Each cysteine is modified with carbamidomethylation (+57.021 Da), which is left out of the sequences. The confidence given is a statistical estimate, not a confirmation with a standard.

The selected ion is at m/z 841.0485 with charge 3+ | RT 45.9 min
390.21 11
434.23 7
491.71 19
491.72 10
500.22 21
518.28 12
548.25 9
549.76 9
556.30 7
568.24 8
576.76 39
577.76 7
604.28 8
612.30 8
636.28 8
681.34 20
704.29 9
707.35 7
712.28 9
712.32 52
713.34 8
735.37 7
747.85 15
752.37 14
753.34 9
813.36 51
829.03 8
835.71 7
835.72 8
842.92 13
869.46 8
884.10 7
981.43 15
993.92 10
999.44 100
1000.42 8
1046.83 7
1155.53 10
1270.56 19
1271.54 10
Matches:
  (+43.01)-AFKQYANDNGVDGVWTYDDATK: strong
Error: +1.7 ppm
Matched intensity: 71%
Backbone bonds with an ion: 14 of 21
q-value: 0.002
Source protein: Immunoglobulin G-binding protein G (spg, P06654)
Location: 325-346
Precursor neutral mass: 2520.124 Da
Residues whose order the peaks leave open: A1-K3, N7-D8, Y17-D18, D19-K22
Identified fragments:
390.21 11 b3
434.23 7 y4
491.71 19 y8-NH3^2+
491.72 10 ?
500.22 21 y8^2+
518.28 12 b4
548.25 9 b9^2+
549.76 9 y9^2+
556.30 7 ?
568.24 8 b10-NH3^2+
576.76 39 b10^2+
577.76 7 ?
604.28 8 ?
612.30 8 ?
636.28 8 ?
681.34 20 b5
704.29 9 ?
707.35 7 ?
712.28 9 ?
712.32 52 y6
713.34 8 ?
735.37 7 ?
747.85 15 ?
752.37 14 b6
753.34 9 b14-NH3^2+
813.36 51 y7
829.03 8 ?
835.71 7 ?
835.72 8 ?
842.92 13 ?
869.46 8 ?
884.10 7 ?
981.43 15 b8
993.92 10 y18-NH3^2+
999.44 100 y8
1000.42 8 ?
1046.83 7 ?
1155.53 10 y10
1270.56 19 y11
1271.54 10 ?

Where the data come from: The origin of the sample is Candidatus Lokiarchaeum ossiferum. Sample conditions: material: formaldehyde-crosslinked cell lysate; treatment: anti-Lokiactin antibody pull-down; extract: immunoprecipitation, on-bead digest. The peptides come from proteins digested with trypsin. The measurements were made on timsTOF HT.